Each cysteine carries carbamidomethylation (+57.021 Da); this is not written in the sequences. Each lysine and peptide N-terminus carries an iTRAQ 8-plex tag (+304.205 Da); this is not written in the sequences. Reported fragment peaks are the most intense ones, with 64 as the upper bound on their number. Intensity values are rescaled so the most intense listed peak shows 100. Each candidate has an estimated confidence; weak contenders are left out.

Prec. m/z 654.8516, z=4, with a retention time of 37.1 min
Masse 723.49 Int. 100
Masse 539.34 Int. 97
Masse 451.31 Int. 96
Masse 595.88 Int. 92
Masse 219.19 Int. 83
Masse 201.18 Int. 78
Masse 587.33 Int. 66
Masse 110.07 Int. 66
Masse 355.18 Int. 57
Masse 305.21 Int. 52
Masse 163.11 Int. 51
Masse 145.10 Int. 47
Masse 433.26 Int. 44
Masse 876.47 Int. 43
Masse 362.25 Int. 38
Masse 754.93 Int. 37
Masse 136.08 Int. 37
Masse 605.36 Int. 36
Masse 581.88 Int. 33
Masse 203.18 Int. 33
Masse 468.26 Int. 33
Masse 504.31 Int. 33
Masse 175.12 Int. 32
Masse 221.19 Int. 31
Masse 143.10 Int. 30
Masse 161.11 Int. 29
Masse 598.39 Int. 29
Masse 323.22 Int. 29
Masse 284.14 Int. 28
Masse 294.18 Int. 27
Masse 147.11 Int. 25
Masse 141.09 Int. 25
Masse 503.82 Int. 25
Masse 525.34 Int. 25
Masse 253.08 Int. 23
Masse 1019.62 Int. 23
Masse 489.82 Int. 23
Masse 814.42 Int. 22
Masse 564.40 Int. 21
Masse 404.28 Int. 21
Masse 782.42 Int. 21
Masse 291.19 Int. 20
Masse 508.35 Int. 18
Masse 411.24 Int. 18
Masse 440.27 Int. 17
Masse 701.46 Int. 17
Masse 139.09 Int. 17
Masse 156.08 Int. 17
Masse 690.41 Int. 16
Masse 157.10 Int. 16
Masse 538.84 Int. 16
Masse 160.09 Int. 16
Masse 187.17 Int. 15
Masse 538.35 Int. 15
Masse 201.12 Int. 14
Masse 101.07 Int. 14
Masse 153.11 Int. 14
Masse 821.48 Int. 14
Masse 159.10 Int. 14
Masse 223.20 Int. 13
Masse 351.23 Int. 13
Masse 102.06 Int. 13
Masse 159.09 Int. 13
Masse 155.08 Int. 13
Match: QATVGDINTERPGM(ox)LDFK
Estimated probability: 0.90
PTMs: oxidation on M14
Theoretical neutral mass: 2615.3839 Da
Explained intensity: 19%
Bond coverage: 7 of 17
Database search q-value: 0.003
Protein's organism: Penaeus vannamei
Precursor neutral mass: 2615.377 Da
Residues the ladder does not order: V4-D6, N8-D16
What each peak is: 451.31 [y1 +K], 598.39 [y2 +F], 814.42 [y11^2], 433.26 [b1 +Q], 504.31 [b2 +A], 605.36 [b3 +T], 876.47 [b6 +VGD], 782.42 [y11-CH4SO^2], 101.07 [immonium Q], 102.06 [immonium E], 305.21 [tag ion]

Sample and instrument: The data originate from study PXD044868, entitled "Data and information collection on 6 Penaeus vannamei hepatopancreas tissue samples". Sample organism: Penaeus vannamei. Sample conditions: material: hepatopancreas; treatment: white spot syndrome virus infection; time: 12 h post infection. Enzymatic digestion was performed using trypsin. Acquired on Q Exactive HF.